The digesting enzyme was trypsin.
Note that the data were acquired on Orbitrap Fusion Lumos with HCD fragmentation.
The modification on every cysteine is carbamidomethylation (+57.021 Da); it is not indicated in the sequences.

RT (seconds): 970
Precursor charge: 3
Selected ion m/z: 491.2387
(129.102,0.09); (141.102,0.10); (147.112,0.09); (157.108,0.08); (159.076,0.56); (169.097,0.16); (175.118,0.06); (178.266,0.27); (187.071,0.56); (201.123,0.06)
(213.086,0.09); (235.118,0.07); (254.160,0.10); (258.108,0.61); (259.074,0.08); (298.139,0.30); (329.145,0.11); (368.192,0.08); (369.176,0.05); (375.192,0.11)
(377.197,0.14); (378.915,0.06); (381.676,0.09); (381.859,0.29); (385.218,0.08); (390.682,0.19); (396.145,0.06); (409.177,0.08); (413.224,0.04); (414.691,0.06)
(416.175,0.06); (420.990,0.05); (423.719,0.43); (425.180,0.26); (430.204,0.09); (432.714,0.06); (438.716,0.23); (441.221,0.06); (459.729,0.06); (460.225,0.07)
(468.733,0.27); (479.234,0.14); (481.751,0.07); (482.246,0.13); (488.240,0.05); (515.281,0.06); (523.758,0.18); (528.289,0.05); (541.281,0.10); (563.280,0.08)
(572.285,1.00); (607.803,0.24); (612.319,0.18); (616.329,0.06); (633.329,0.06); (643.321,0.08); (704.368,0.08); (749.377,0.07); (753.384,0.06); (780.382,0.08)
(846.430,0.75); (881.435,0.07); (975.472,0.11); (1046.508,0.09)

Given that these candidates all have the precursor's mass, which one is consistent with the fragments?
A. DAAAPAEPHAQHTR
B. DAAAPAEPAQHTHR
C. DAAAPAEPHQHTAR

Option A: DAAAPAEPHAQHTR.

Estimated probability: 99%
Explained peaks: 175.118 y1, 413.224 y3, 541.281 y4, 612.319 y5, 749.377 y6, 375.192 y6^2, 846.430 y7, 423.719 y7^2, 975.472 y8, 488.240 y8^2, 1046.508 y9, 523.758 y9^2, 572.285 y10^2, 607.803 y11^2, 643.321 y12^2, 187.071 b2, 258.108 b3, 329.145 b4, 157.108 y1-H2O, 563.280 y10-H2O^2, 159.076 a2, 141.102 AP-CO internal, 169.097 AP internal, 235.118 PH internal, 298.139 PAE internal, 369.176 APAE internal